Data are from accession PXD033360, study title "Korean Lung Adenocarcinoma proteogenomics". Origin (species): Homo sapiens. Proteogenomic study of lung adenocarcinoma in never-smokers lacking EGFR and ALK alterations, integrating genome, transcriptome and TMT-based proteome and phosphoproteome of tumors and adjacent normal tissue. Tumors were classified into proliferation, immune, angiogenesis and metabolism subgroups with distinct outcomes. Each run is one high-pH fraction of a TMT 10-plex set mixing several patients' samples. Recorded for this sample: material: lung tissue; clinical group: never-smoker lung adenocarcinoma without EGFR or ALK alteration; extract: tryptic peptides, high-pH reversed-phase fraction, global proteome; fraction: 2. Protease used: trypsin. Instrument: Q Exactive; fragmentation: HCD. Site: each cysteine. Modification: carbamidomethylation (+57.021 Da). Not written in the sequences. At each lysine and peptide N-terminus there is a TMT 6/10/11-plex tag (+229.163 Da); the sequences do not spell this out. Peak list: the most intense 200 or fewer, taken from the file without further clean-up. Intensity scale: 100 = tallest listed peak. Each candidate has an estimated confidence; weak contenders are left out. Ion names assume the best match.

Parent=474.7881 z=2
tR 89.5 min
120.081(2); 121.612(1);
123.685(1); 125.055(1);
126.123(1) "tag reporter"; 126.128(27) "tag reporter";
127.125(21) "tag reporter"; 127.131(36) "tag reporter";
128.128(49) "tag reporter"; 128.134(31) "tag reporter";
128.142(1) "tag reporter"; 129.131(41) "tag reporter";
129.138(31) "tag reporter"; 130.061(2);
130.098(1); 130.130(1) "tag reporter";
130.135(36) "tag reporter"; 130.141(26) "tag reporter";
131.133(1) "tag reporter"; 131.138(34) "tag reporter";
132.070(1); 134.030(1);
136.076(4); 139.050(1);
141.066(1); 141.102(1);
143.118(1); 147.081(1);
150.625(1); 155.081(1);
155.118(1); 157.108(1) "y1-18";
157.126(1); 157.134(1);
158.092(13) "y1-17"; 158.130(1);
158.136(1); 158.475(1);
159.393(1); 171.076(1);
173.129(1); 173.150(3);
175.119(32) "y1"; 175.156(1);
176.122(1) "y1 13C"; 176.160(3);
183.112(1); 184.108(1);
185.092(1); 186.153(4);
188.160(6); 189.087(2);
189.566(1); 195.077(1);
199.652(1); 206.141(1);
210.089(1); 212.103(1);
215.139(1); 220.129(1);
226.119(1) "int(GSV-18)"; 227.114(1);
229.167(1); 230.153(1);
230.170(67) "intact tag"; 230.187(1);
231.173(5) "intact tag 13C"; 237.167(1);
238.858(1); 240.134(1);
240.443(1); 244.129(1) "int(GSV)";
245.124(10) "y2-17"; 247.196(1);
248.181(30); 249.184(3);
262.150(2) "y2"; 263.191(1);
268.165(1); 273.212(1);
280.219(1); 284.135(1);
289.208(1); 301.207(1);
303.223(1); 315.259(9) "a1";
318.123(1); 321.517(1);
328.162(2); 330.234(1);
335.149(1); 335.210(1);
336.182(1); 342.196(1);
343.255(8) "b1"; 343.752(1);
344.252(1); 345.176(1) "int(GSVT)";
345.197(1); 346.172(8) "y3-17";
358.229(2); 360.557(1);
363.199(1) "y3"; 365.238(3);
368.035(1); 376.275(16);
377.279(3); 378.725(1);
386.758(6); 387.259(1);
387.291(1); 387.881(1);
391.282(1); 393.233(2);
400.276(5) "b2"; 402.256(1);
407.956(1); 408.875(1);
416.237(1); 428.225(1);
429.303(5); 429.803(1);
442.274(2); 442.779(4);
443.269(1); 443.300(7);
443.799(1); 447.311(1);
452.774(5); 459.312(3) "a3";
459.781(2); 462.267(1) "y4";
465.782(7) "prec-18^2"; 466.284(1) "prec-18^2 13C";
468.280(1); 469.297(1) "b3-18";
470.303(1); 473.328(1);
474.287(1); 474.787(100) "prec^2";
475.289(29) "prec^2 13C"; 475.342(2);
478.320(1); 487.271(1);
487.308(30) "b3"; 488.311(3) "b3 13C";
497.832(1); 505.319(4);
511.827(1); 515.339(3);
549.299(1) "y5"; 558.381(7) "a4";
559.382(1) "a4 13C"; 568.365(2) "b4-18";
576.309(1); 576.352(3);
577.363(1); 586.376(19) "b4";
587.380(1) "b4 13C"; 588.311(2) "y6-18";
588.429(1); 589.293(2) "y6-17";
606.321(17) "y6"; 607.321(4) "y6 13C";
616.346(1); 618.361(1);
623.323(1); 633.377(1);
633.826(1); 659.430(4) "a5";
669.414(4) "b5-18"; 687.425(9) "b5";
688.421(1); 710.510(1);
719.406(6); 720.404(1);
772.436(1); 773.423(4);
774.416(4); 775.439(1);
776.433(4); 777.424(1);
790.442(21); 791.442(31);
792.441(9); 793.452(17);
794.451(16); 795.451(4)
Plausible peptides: {"IGSVTSR": "very strong, 98%"}
Mods: only the fixed ones
Elemental formula: C37[13C]4H74N11[15N]O13
Calculated monoisotopic mass: 947.5603 Da
Precursor error: +1.4 ppm
Intensity explained: 69%
Backbone bonds with an ion: 6 of 6
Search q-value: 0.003
Protein match: Plakophilin-4 (PKP4, Q99569)
Residues: 288-294
Precursor neutral mass: 947.562 Da